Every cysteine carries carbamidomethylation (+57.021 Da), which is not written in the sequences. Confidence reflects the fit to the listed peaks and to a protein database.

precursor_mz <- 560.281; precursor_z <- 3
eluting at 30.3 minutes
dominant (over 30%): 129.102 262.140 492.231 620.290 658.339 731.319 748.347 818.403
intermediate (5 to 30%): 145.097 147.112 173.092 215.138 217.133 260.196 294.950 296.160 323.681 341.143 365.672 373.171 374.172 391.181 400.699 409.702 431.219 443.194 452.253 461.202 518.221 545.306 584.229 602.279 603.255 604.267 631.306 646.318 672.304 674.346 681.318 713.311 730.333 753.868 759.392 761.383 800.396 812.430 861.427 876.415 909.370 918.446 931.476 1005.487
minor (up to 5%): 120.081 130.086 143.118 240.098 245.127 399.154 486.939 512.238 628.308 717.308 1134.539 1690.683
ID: TAKPFESGLQQTEDK
Match confidence: firm
Taxon: Homo sapiens
Precursor neutral mass: 1677.821 Da
Order not shown by the fragments: T1-A2, K3-F5
Fragment assignments:
147.11  y1 +K
262.14  y2 +D
391.18  y3 +E
492.23  y4 +T
620.29  y5 +Q
748.35  y6 +Q
861.43  y7 +L
431.22  y7 2+
918.45  y8 +G
1005.49  y9 +S
1134.54  y10 +E
753.87  y13 2+ +KPF
173.09  b2 +TA
545.31  b5 +KPF
674.35  b6 +E
761.38  b7 +S
818.40  b8 +G
409.70  b8 2+
931.48  b9 +L
129.10  y1-H2O
130.09  y1-NH3
373.17  y3-H2O
602.28  y5-H2O
603.26  y5-NH3
730.33  y6-H2O
731.32  y6-NH3
365.67  y6-H2O 2+
681.32  y12-NH3 2+
800.40  b8-H2O
400.70  b8-H2O 2+
145.10  a2
217.13  int PF-CO
245.13  int PF
374.17  int PFE
461.20  int PFES
518.22  int PFESG
631.31  int PFESGL
120.08  Imm-F

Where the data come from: Biological source: Homo sapiens. Note that fragmentation was by HCD.